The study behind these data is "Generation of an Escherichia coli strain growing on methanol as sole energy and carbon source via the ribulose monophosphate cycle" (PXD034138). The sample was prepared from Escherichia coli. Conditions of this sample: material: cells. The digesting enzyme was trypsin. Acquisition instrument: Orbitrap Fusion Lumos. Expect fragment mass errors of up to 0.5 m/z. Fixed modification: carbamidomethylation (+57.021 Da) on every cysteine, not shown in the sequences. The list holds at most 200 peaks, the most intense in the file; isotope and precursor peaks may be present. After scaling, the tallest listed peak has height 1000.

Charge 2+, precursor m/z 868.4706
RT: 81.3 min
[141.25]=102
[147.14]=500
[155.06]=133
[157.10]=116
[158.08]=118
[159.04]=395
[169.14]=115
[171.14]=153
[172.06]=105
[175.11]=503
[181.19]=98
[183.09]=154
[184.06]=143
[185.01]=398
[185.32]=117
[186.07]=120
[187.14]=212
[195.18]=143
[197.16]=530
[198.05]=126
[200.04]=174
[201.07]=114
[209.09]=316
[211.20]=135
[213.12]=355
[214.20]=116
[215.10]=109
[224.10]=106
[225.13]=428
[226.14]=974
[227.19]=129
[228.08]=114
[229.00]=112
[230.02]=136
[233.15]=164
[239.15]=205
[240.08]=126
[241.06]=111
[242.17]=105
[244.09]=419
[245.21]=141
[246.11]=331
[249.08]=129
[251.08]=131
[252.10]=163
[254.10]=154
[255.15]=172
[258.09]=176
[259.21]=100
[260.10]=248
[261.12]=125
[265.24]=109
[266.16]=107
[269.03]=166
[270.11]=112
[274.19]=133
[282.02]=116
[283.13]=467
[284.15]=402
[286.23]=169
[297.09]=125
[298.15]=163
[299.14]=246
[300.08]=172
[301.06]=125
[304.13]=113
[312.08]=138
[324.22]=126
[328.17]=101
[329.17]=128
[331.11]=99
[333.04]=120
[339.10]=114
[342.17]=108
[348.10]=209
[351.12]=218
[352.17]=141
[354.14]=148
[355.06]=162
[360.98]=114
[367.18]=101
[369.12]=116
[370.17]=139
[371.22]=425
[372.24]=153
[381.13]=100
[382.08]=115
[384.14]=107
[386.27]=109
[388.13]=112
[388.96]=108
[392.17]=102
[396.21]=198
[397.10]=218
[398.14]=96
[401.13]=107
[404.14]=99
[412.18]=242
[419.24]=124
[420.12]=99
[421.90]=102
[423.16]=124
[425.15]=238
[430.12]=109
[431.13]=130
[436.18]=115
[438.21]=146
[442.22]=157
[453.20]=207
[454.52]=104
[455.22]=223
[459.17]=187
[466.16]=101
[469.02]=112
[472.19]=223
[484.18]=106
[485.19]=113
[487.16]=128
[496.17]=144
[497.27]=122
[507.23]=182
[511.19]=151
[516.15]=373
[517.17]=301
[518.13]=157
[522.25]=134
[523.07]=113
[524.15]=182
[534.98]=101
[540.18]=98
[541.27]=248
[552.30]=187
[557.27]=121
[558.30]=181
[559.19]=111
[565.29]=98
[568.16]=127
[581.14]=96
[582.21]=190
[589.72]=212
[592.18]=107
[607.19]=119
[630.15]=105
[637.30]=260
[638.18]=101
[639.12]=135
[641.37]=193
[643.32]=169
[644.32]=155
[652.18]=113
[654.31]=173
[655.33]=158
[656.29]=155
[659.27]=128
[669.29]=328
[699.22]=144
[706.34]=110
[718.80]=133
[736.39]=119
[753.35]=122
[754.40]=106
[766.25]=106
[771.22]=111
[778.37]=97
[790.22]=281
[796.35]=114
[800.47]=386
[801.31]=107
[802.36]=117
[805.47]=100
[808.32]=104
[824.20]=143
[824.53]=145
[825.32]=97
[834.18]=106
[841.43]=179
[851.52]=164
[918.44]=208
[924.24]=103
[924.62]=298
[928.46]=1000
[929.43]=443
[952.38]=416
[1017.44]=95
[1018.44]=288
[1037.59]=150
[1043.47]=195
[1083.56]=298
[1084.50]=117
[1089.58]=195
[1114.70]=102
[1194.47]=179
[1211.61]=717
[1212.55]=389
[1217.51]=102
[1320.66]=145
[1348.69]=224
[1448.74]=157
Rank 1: (-17.03)-QLGDKPADVRDVAQLK
Estimated probability: 99%
Also possible: n/a
Modifications: cyclisation to pyroglutamate on the N-terminus; Precursor mass error: +0.1 ppm; Cleavages seen: 12 of 15; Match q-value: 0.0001; From protein: Phosphoribosylformylglycinamidine synthase (purL, Q8XA46); Organism: Escherichia coli; Precursor neutral mass: 1734.927 Da
Interpreted peaks: 147.14 y1, 197.16 a2, 225.13 b2, 254.10 a3, 260.10 y2, 282.02 b3, 369.12 a4, 388.13 y3, 397.10 b4, 459.17 y4, 507.23 b5-18, 558.30 y5, 808.32 b8, 928.46 y8, 929.43 y8 M+1, 1043.47 y9, 1114.70 y10, 1211.61 y11, 1212.55 y11 M+1, 1348.69 b13